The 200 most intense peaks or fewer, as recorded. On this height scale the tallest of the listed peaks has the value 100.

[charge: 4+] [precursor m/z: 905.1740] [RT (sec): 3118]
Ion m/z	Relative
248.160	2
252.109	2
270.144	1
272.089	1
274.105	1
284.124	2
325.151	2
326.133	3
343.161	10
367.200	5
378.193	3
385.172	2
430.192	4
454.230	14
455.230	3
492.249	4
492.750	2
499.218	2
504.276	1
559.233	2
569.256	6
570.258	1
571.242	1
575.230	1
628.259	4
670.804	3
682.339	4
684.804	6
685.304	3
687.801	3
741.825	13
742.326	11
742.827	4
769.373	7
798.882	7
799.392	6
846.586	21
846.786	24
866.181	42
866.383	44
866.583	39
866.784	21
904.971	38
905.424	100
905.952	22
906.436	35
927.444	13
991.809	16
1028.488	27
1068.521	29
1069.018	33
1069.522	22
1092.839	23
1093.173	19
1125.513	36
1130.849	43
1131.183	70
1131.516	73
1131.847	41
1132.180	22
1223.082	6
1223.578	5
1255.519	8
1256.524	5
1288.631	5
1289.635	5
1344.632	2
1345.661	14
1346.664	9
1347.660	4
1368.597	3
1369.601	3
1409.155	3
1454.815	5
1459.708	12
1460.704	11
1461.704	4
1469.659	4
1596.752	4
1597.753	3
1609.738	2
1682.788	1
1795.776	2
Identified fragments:
ion	m/z
y3	367.200
y4	454.230
y5	569.256
y6	682.339
y7	769.373
y9	927.444
y10	1028.488
y12	1288.631
y13	1345.661
y14	1459.708
y15	1596.752
y15^2	798.882
y21^2	1068.521
y33^3	1130.849
b3	343.161
b4	430.192
b13	1368.597
b13^2	684.804
b14^2	741.825
b3-H2O	325.151
b3-NH3	326.133
b5-H2O	499.218
b6-H2O	628.259
int HN	252.109
int SEG	274.105
y4 M+1	455.230
y5 M+1	570.258
b13^2 M+1	685.304
b14^2 M+1	742.326
b14^2 M+2	742.827
y21^2 M+1	1069.018
y21^2 M+2	1069.522
y33^3 M+1	1131.183
y33^3 M+2	1131.516
y33^3 M+3	1131.847
y12 M+1	1289.635
y13 M+1	1346.664
y13 M+2	1347.660
b13 M+1	1369.601
y14 M+1	1460.704
y14 M+2	1461.704
y15 M+1	1597.753
Peptide call: NIDSSEGVEKDGHNPTGNGLHNGFLTASSLDSYGK
Certainty: 0.90
Not ruled out: none
PTMs: none
Elemental formula: C152H233N45O58
Calculated monoisotopic mass: 3616.6666 Da
Precursor mass error: +0.1 ppm

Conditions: The sample material stems from Mus musculus. Sample conditions: material: nuclear extract; extract: GFP-trap immunoprecipitate. Digestion protease: trypsin. Instrument: Q Exactive HF-X (fragmentation by HCD).